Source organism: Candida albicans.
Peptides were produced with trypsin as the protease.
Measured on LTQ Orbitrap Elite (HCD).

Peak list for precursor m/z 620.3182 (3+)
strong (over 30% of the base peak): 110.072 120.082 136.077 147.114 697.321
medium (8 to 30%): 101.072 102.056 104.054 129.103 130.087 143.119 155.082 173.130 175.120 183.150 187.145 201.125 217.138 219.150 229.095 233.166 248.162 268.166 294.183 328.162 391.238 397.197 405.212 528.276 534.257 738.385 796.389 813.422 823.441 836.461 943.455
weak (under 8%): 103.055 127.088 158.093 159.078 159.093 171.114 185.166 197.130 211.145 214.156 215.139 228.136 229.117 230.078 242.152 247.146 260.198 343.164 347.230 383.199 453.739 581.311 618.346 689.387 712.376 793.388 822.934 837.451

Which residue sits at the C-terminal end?
Arginine, symbol R.

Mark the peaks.
175.120 -> y1 +R, 405.212 -> y3 +TE, 534.257 -> y4 +E, 697.321 -> y5 +Y, 796.389 -> y6 +V, 943.455 -> y7 +F, 201.125 -> b2 +SI, 528.276 -> b5 +NNV, 158.093 -> y1-NH3, 173.130 -> a2, 328.162 -> NNV internal, 101.072 -> Q immonium, 102.056 -> E immonium, 120.082 -> F immonium, 136.077 -> Y immonium

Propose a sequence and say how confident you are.
SINNVFLQFVYETER
Est. probability: 99%
Further peaks fit a co-eluting peptide: LPGISETAHIFAGVDVTK/3 at m/z 619.01, with 147.114 -> y1, 211.145 -> b2, 248.162 -> y2, 268.166 -> b3, 347.230 -> y3, 618.346 -> y6, 689.387 -> y7, 836.461 -> y8